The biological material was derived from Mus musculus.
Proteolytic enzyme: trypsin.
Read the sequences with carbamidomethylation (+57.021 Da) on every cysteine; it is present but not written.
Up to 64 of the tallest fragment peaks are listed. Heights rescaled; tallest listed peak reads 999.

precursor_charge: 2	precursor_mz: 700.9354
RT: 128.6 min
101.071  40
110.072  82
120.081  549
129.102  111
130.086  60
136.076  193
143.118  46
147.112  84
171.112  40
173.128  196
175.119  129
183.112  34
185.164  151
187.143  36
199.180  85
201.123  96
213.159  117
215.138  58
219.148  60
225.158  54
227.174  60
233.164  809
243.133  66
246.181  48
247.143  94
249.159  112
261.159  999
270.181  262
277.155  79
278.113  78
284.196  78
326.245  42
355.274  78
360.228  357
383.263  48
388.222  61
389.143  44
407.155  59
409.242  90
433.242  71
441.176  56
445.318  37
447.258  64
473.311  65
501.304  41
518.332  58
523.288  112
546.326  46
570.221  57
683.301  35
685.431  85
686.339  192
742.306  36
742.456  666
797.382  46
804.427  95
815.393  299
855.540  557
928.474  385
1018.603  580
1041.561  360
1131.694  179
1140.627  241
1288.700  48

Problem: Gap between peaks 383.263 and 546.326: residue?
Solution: Delta = 163.063; match: tyrosine (Y) (residue mass 163.063).

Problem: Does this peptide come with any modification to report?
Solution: Negative.

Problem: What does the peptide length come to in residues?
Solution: 13 residues.

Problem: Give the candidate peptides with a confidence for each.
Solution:
1) VGILYLGGQLVIR	secure

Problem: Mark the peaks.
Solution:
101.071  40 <Imm-Q>
110.072  82 <?>
120.081  549 <?>
129.102  111 <a2>
130.086  60 <?>
136.076  193 <Imm-Y>
143.118  46 <?>
147.112  84 <?>
171.112  40 <?>
173.128  196 <?>
175.119  129 <y1>
183.112  34 <?>
185.164  151 <?>
187.143  36 <?>
199.180  85 <?>
201.123  96 <?>
213.159  117 <?>
215.138  58 <?>
219.148  60 <?>
225.158  54 <?>
227.174  60 <?>
233.164  809 <?>
243.133  66 <?>
246.181  48 <?>
247.143  94 <?>
249.159  112 <?>
261.159  999 <?>
270.181  262 <b3>
277.155  79 <?>
278.113  78 <?>
284.196  78 <internal GIL>
326.245  42 <internal LVI>
355.274  78 <?>
360.228  357 <?>
383.263  48 <b4>
388.222  61 <?>
389.143  44 <?>
407.155  59 <?>
409.242  90 <?>
433.242  71 <?>
441.176  56 <?>
445.318  37 <?>
447.258  64 <internal GILY>
473.311  65 <?>
501.304  41 <?>
518.332  58 <a5>
523.288  112 <?>
546.326  46 <b5>
570.221  57 <?>
683.301  35 <?>
685.431  85 <y6>
686.339  192 <?>
742.306  36 <?>
742.456  666 <y7>
797.382  46 <?>
804.427  95 <?>
815.393  299 <?>
855.540  557 <y8>
928.474  385 <?>
1018.603  580 <y9>
1041.561  360 <?>
1131.694  179 <y10>
1140.627  241 <?>
1288.700  48 <?>
Looks chimeric with: LFVLLEYNYVK, 2+, precursor 700.89. Ions: 147.11 y1, 246.18 y2, 261.16 b2, 360.23 b3, 409.24 y3, 473.31 b4, 523.29 y4, 815.39 y6, 928.47 y7, 1041.56 y8, 1140.63 y9